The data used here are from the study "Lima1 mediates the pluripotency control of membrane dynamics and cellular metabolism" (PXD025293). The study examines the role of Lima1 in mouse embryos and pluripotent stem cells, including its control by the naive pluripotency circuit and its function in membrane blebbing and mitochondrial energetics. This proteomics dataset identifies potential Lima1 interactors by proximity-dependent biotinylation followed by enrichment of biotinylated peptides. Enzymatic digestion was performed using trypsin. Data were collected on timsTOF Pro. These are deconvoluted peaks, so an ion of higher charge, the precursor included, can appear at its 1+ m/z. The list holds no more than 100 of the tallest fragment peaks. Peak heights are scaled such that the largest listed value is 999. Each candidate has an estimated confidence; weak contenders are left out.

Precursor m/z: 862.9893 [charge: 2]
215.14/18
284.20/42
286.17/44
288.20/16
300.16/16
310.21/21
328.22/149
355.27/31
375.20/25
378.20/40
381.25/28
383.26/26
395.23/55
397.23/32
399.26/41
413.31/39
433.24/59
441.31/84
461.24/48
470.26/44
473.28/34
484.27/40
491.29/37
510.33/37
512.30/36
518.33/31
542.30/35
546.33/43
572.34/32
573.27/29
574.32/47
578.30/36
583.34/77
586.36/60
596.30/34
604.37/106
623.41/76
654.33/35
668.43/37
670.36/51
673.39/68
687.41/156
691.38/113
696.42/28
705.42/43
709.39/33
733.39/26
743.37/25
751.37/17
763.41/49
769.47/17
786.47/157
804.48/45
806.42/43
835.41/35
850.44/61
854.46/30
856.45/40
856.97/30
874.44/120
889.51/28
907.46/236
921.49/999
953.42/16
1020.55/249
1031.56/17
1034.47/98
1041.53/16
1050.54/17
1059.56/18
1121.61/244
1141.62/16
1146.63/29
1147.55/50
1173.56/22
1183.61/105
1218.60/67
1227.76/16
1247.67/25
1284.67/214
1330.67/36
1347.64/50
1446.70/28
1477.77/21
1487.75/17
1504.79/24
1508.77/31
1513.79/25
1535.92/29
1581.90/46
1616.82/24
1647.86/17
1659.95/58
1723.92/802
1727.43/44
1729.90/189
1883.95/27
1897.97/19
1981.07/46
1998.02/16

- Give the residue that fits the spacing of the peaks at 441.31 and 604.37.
  The observed gap, 163.06, agrees with the residue mass of tyrosine (Y), 163.06.

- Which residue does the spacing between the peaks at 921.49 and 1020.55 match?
  Spacing 99.06 -> valine (V), residue mass 99.07.

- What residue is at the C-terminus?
  Residue: arginine (R).

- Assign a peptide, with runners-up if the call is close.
  TLLLYTVPAVQGFFR 0.99

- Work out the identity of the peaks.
    215.14 b2
  310.21 b3-H2O
  328.22 b3
  378.20 int LYT
  413.31 a4
  441.31 b4
  461.24 y8++
  491.29 int LLYT
  586.36 b5-H2O
  604.37 b5
  654.33 y5
  687.41 b6-H2O
  705.42 b6
  786.47 b7-H2O
  804.48 b7
  854.46 prec-NH3++
  921.49 y8
  1020.55 y9
  1121.61 y10
  1284.67 y11

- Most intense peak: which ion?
  The ion y8 accounts for m/z 921.49: the last 8 residues (PAVQGFFR), charge 1+.